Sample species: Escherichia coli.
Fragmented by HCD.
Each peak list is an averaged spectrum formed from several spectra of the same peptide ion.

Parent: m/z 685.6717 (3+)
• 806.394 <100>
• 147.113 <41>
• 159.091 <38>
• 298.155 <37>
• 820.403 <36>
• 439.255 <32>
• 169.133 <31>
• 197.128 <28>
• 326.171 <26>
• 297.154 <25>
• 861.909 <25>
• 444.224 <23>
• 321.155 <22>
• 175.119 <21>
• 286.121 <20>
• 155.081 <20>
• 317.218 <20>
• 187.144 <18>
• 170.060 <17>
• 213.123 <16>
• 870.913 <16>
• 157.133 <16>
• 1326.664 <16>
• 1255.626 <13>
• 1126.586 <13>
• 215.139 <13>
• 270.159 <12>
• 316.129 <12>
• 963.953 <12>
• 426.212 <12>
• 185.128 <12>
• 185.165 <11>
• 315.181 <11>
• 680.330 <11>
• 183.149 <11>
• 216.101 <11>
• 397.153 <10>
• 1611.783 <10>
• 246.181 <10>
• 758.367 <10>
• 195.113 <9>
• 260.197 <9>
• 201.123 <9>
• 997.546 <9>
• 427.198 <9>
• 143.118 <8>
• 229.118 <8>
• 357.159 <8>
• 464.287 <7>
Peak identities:
- y14++, 806.394
- y1+, 147.113
- immonium W, 159.091
- b2-NH3+, 298.155
- y15-H2O++, 861.909
- b3+, 444.224
- int. PGM, 286.121
- int. PG, 155.081
- y3+, 317.218
- y15++, 870.913
- y11+, 1326.664
- y10+, 1255.626
- y9+, 1126.586
- int. WE, 316.129
- y16++, 963.953
- b3-H2O+, 426.212
- b2+, 315.181
- y14+, 1611.783
- y2+, 260.197
- y8+, 997.546
- b3-NH3+, 427.198
- int. PGMA, 357.159
- y4+, 464.287
Suggested sequence: KWEPGMAEEETRFFGLK (almost certain)
Molecular formula: C94H139N23O27S
Calculated monoisotopic mass: 2053.9931 Da
Cleavages seen: 11 of 16
From protein: Phosphoadenosine 5'-phosphosulfate reductase (cysH, P17854)
Residues whose order the peaks leave open: P4-M6, E10-F13